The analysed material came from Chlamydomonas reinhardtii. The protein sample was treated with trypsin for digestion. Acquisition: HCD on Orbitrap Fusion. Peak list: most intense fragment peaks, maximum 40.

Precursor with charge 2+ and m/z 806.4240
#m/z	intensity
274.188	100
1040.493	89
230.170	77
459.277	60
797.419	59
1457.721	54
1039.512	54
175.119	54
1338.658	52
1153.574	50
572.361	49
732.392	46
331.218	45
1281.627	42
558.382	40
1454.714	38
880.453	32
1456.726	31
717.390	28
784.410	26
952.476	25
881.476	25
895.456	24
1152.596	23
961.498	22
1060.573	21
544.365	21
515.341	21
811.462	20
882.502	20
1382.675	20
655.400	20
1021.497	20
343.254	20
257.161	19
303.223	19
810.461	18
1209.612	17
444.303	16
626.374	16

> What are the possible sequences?
(tmt)-TQIC(cam)YGSIGEVR 99%

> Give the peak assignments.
[(175.119, "y(1)"), (230.170, "tag ion"), (257.161, "y(2)-NH3"), (274.188, "y(2)"), (303.223, "a(1)"), (331.218, "b(1)"), (459.277, "b(2)"), (544.365, "a(3)"), (572.361, "b(3)"), (717.390, "y(7)"), (732.392, "b(4)"), (797.419, "prec-H2O^2"), (880.453, "y(8)"), (895.456, "b(5)"), (952.476, "b(6)"), (1021.497, "b(7)-H2O"), (1039.512, "b(7)"), (1040.493, "y(9)"), (1152.596, "b(8)"), (1153.574, "y(10)"), (1209.612, "b(9)"), (1281.627, "y(11)"), (1338.658, "b(10)")]

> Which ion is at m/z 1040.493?
What appears at m/z 1040.493 is y(9), namely the last 9 residues (CYGSIGEVR), charge 1+.

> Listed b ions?
b1, b2, b3, b4, b5, b6, b7, b8, b9 and b10.

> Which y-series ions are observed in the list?
y1, y2, y7, y8, y9, y10 and y11.